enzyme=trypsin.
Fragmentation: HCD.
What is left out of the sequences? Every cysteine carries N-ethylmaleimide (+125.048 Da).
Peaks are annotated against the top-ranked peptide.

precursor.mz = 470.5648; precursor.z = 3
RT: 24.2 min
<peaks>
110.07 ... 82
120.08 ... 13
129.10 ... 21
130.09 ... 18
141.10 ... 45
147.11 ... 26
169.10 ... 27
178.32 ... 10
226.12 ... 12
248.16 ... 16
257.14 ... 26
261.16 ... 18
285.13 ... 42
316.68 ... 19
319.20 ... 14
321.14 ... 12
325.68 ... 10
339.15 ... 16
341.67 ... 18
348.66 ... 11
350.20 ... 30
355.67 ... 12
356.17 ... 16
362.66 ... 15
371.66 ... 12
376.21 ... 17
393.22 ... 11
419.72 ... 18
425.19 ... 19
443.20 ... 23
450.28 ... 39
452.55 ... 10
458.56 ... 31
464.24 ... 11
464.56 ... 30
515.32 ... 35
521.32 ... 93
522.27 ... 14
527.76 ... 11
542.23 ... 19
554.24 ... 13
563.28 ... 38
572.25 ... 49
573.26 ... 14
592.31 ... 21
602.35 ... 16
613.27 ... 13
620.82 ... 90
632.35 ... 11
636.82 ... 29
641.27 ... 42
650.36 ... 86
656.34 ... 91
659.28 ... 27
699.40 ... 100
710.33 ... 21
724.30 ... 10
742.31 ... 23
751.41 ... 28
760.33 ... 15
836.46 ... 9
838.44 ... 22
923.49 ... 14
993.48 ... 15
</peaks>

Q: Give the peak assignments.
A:
110.07  imm. H
120.08  imm. F
129.10  y1-H2O
130.09  y1-NH3
147.11  y1
257.14  a2
261.16  y4++
285.13  b2
316.68  y5-H2O++
321.14  b6-H2O++
325.68  y5++
356.17  b3
371.66  b7-H2O++
376.21  y6++
419.72  y7++
425.19  b4-H2O
443.20  b4
450.28  y3
464.56  p-H2O+++
521.32  y4
527.76  y9++
554.24  b10++
563.28  y10++
572.25  b5
632.35  y5-H2O
636.82  y11++
641.27  b6-H2O
650.36  y5
659.28  b6
742.31  b7-H2O
751.41  y6
760.33  b7
838.44  y7

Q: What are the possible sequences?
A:
1. HFASESTEAFRK (prob. 0.99)